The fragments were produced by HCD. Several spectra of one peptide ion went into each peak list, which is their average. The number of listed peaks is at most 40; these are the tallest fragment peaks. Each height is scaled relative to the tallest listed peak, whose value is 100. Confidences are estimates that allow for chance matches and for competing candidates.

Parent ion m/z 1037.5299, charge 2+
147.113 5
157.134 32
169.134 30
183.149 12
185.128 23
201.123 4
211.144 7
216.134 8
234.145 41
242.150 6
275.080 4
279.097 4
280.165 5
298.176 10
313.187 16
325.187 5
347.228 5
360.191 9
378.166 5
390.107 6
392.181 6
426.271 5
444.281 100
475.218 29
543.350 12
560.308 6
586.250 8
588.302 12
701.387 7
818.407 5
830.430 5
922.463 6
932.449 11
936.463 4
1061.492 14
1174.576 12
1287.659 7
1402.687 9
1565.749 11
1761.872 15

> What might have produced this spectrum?
ALQPVYDLLENC(+57.02)DVPISK
ID confidence: confident, 99%
Runners-up: none close

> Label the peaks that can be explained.
y1 147.11, y2 234.15, y3 347.23, y4 444.28, y5 543.35, y7 818.41, y8 932.45, y9 1061.49, y10 1174.58, y11 1287.66, y12 1402.69, y13 1565.75, y15 1761.87, b2 185.13, b3 313.19, y2-H2O 216.13, y4-H2O 426.27, y16-H2O 2+ 936.46, a2 157.13, PI-CO internal 183.15, IS internal 201.12, PI internal 211.14, LQ internal 242.15, NC(+57.02) internal 275.08, YD internal 279.10, PIS-H2O internal 280.17, PIS internal 298.18, QPV internal 325.19, PVY internal 360.19, VYD internal 378.17, NC(+57.02)D internal 390.11, YDL internal 392.18, PVYD internal 475.22, PVYDL internal 588.30, PVYDLL internal 701.39

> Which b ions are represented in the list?
b2 and b3.